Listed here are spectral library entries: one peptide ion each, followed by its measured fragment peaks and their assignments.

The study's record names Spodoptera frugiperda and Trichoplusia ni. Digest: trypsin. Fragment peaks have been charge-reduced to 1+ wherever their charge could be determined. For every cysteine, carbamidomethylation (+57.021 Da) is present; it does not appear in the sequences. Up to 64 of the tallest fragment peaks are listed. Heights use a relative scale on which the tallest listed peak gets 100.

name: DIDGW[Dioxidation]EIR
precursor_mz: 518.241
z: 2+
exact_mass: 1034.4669
110.071[2%]
115.087[1%]
120.081[2%]
129.102[8%]
133.061[2%]
136.076[13%]
141.102[6%]
143.118[1%]
147.113[2%]
156.102[8%]
158.092[3%] <y1-NH3>
174.055[4%]
175.119[12%] <y1>
183.113[5%]
184.097[2%]
185.165[9%]
190.082[1%]
198.124[1%]
199.180[5%]
201.123[100%] <a2>
202.049[1%]
213.159[2%]
216.134[4%]
226.154[2%]
227.175[2%]
229.118[6%] <b2>
242.149[2%]
244.165[5%]
247.107[1%]
249.159[2%]
264.134[2%]
270.108[1%]
271.176[2%] <y2-NH3>
277.154[1%]
288.202[13%] <y2>
292.129[1%]
334.176[1%]
341.218[1%]
348.121[1%] <internal W[Dioxidation]E>
348.191[2%]
388.186[2%]
391.124[4%] <internal DGW[Dioxidation]>
405.140[2%] <internal GW[Dioxidation]E>
405.212[2%]
417.245[3%] <y3>
459.224[2%]
459.291[1%]
520.167[3%] <internal DGW[Dioxidation]E>
530.330[2%]
597.287[1%]
601.365[5%]
618.287[9%] <y4-NH3>
635.314[1%] <y4>
692.334[26%] <y5>
700.433[2%]
789.351[2%] <y6-H2O>
790.341[2%] <y6-NH3>
807.361[45%] <y6>
809.355[2%]
863.493[1%]
930.427[2%]
934.532[1%]
Confidence in the match: 90%

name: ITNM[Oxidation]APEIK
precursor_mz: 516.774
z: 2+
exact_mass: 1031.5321
110.072[33%]
120.081[27%]
129.102[47%] <y1-H2O>
130.086[25%] <y1-NH3>
136.076[48%]
141.066[14%]
141.102[12%]
142.123[20%]
147.113[43%] <y1>
154.050[9%]
157.134[20%]
158.092[11%]
159.077[11%]
167.081[10%]
173.128[35%]
175.087[11%]
175.119[49%]
183.113[24%]
185.129[17%]
187.144[32%] <a2>
200.139[9%]
201.123[15%]
211.108[23%]
215.139[14%] <b2>
216.098[9%]
227.102[17%]
228.134[44%]
229.094[9%]
242.150[12%]
260.197[31%] <y2>
262.086[10%]
272.173[17%]
275.172[25%]
279.097[9%]
283.144[24%]
288.203[16%]
325.150[9%]
340.187[10%]
359.183[54%]
408.705[11%]
486.293[55%] <y4>
491.236[23%]
496.218[8%]
557.330[25%] <y5>
592.284[18%]
642.357[44%]
653.244[9%]
672.316[12%]
689.336[100%]
704.368[12%] <y6>
706.357[18%]
719.372[9%]
724.285[25%]
745.360[9%]
751.314[9%]
754.412[17%] <y7-CH4SO>
769.324[29%]
786.358[12%]
803.380[40%]
818.411[17%] <y7>
838.435[10%]
855.458[18%] <y8-CH4SO>
919.453[18%] <y8>
928.389[14%]
Confidence in the match: 99%

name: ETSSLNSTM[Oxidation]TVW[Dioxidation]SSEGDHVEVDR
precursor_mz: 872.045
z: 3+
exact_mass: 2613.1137
129.066[22%]
139.050[13%]
140.071[33%]
147.076[15%]
157.061[18%]
158.081[14%]
171.077[12%]
173.129[35%] <internal SL-CO>
174.055[12%]
175.119[89%] <y1>
185.092[42%]
195.076[22%]
201.123[27%] <internal SL>
202.082[15%] <internal NS>
203.103[30%] <a2>
213.087[59%] <b2-H2O>
228.134[13%] <internal LN>
231.098[25%] <b2>
249.090[25%] <internal TM[Oxidation]>
254.114[14%]
258.108[14%]
270.145[21%]
282.109[20%]
290.146[43%] <y2>
300.120[29%] <b3-H2O>
315.167[11%] <internal SLN>
341.146[11%]
351.130[79%]
369.141[79%]
387.151[52%] <b4-H2O>
389.214[44%] <y3>
402.200[11%] <internal SSLN>
454.232[10%]
472.241[13%]
482.225[28%]
500.238[20%] <b5-H2O>
518.258[85%] <y4>
617.326[42%] <y5>
632.271[10%]
724.308[25%] <y12++>
754.385[100%] <y6>
869.413[16%] <y7>
926.432[65%] <y8>
1055.473[43%] <y9>
1142.508[64%] <y10>
1229.537[94%] <y11>
1412.574[17%]
1430.584[94%] <y12-NH3>
1447.609[57%] <y12>
1546.677[62%] <y13>
1629.717[27%] <y14-H2O>
1647.725[69%] <y14>
1730.763[29%] <y15-CH4SO>
1794.759[24%] <y15>
1831.809[18%] <y16-CH4SO>
1877.805[12%] <y16-H2O>
1895.810[21%] <y16>
1900.832[11%]
1918.844[19%] <y17-CH4SO>
1982.835[16%] <y17>
2015.861[14%]
2032.883[19%] <y18-CH4SO>
2079.850[15%] <b19-NH3>
2096.889[19%] <b19>
Confidence in the match: 90%

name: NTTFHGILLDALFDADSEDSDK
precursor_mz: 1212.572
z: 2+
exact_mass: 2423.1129
110.072[44%] <imm(H)>
120.081[23%] <imm(F)>
129.102[23%] <y1-H2O>
130.086[16%] <y1-NH3>
147.113[33%] <y1>
159.077[10%]
187.108[23%]
195.088[15%] <internal HG>
213.087[25%]
215.103[36%]
216.098[30%] <b2>
257.141[16%]
260.197[20%]
262.140[17%] <y2>
272.160[24%]
281.124[10%]
284.127[49%]
299.135[26%] <b3-H2O>
302.134[17%]
308.172[12%] <internal HGI>
312.155[33%]
317.147[11%] <b3>
342.157[11%] <internal FHG>
349.171[39%] <y3>
355.162[100%]
369.176[10%]
371.229[15%]
373.172[54%]
376.186[19%] <internal LFD>
387.187[18%]
411.224[10%]
446.203[14%] <b4-H2O>
458.263[12%]
464.200[30%] <y4>
468.245[14%]
486.257[52%]
516.246[11%]
520.206[23%]
573.278[22%] <a5>
601.272[24%] <b5>
616.370[14%]
641.270[10%] <b6-NH3>
658.294[41%] <b6>
680.272[49%] <y6>
743.384[18%] <a7>
771.378[38%] <b7>
795.300[16%] <y7>
866.333[25%] <y8>
884.462[23%] <b8>
981.352[21%]
997.557[10%]
1112.587[15%]
1128.432[25%] <y10>
1183.614[17%] <b11>
1241.518[11%] <y11>
1312.553[23%] <y12>
1317.606[14%]
1381.607[17%]
1427.579[14%] <y13>
1540.669[13%] <y14>
1653.750[21%] <y15>
1727.827[33%] <b16-NH3>
1791.825[29%]
1823.850[18%] <y17>
Confidence in the match: 90%

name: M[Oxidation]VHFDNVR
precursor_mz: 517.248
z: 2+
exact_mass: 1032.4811
110.072[53%] <imm(H)>
115.087[3%]
120.081[7%] <imm(F)>
129.102[43%]
130.087[6%]
133.043[4%]
136.076[13%]
147.113[9%]
155.118[15%]
156.077[5%]
158.092[4%] <y1-NH3>
173.129[14%]
175.119[23%] <y1>
181.097[7%]
183.056[6%]
183.113[4%] <b2-CH4SO>
201.124[4%]
213.087[3%]
219.116[22%] <a2>
247.107[12%] <b2>
251.103[3%]
257.140[6%] <internal HF-CO>
274.188[3%] <y2>
285.135[6%] <internal HF>
302.161[4%]
320.172[9%] <b3-CH4SO>
384.169[4%] <b3>
388.230[14%] <y3>
448.723[4%]
462.720[5%]
489.748[3%]
503.256[15%] <y4>
538.248[3%]
616.293[3%]
621.284[5%]
650.326[43%] <y5>
693.333[3%]
742.460[5%]
768.353[3%]
771.345[3%]
787.385[100%] <y6>
796.377[4%]
797.371[5%]
813.409[3%]
879.416[3%]
886.456[5%] <y7>
896.414[3%]
897.433[17%]
905.524[6%]
919.387[5%]
925.428[15%]
934.456[4%]
952.464[9%]
967.570[4%]
969.488[10%]
979.483[5%]
996.501[44%]
1024.495[16%]
1033.612[7%]
1034.467[4%]
1135.522[4%]
1153.536[16%]
1236.574[11%]
1254.586[3%]
Confidence in the match: 99%

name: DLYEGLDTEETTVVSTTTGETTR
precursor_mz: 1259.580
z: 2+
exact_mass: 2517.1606
110.071[4%]
120.081[3%]
126.055[6%]
129.102[4%]
136.075[53%] <imm(Y)>
138.055[11%]
175.119[16%] <y1>
185.092[4%]
201.123[16%] <a2>
204.086[7%]
217.082[5%] <internal DT>
229.118[24%] <b2>
265.118[5%] <internal YE-CO>
276.166[6%] <y2>
277.153[4%] <internal LY>
282.143[4%]
286.139[8%] <internal GLD>
293.113[23%] <internal YE>
297.181[5%]
328.113[4%]
347.158[7%]
350.134[20%] <internal YEG>
369.178[4%]
377.214[16%] <y3>
387.187[4%] <internal GLDT>
392.180[14%] <b3>
397.170[10%]
415.181[15%] <internal EGLD>
480.204[4%]
498.221[6%]
506.256[4%] <y4>
521.226[5%] <b4>
533.225[6%]
550.252[4%] <a5>
560.234[10%] <b5-H2O>
563.278[17%] <y5>
578.243[23%] <b5>
627.259[5%]
645.267[4%]
646.306[3%]
663.335[5%] <a6>
664.324[18%] <y6>
691.325[9%] <b6>
765.371[21%] <y7>
866.419[24%] <y8>
907.396[5%] <b8>
909.416[5%]
935.437[5%] <y9-H2O>
953.451[100%] <y9>
1008.486[4%]
1052.520[94%] <y10>
1151.588[35%] <y11>
1252.634[34%] <y12>
1353.682[41%] <y13>
1464.721[6%] <y14-H2O>
1482.724[31%] <y14>
1593.768[4%] <y15-H2O>
1611.766[18%] <y15>
1712.817[25%] <y16>
1809.829[6%] <y17-H2O>
1827.840[25%] <y17>
1829.833[4%]
1940.926[4%] <y18>
1997.958[9%] <y19>
Confidence in the match: 90%